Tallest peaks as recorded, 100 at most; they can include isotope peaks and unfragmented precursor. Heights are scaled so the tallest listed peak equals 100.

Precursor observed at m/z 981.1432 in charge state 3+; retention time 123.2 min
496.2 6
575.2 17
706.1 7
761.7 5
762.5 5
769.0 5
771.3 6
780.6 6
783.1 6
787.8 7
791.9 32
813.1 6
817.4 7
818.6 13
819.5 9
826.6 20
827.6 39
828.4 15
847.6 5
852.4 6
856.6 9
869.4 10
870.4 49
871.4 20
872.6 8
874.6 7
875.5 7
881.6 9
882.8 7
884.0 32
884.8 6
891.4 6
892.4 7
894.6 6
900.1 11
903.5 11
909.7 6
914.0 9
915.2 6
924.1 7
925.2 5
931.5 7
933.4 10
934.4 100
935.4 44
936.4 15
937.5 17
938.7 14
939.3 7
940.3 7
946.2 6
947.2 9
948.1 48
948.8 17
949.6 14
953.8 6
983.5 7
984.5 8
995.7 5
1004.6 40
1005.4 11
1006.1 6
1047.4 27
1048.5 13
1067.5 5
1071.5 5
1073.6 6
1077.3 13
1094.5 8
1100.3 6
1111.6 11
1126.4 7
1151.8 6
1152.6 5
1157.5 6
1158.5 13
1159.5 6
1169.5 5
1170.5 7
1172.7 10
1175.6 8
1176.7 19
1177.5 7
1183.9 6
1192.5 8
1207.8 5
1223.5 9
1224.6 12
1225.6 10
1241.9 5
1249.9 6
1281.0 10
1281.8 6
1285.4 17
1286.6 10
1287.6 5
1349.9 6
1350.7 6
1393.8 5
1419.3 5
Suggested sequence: DQHDTFFLR[+10.0083]DPAEALQLPM[+15.9949]DYVQR[+10.0083]
Match confidence: 0.99
Modified residues: a heavy SILAC label on R9, oxidation on M19 and a heavy SILAC label on R24
Monoisotopic mass: 2940.3979 Da
Explained intensity: 42%
Protein match: Phenylalanine--tRNA ligase alpha subunit (FARSA, Q9Y285)
Residues: 272-295
Neutral mass: 2940.408 Da
Peak assignments: 496.2 -> b4; 575.2 -> y4; 791.9 -> b13++; 827.6 -> b14++; 884.0 -> b15++; 891.4 -> b7; 900.1 -> y22+++; 934.4 -> y7; 935.4 -> y7 isotope; 948.1 -> b16++; 1004.6 -> b17++ or b8; 1047.4 -> y8; 1048.5 -> y8 isotope; 1157.5 -> y9-H2O; 1158.5 -> y9-NH3; 1159.5 -> y9-NH3 isotope; 1170.5 -> b9; 1175.6 -> y9; 1223.5 -> y20++; 1281.0 -> y21++; 1285.4 -> b10; 1286.6 -> b10 isotope

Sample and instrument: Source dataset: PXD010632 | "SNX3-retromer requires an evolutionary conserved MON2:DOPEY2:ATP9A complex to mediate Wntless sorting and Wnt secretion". The sample was sourced from Homo sapiens. Proteins were proteolysed with trypsin. The instrument in this experiment was LTQ Orbitrap Velos; ions were fragmented by CID. Fragment masses are of low resolution, good to about 0.5 m/z.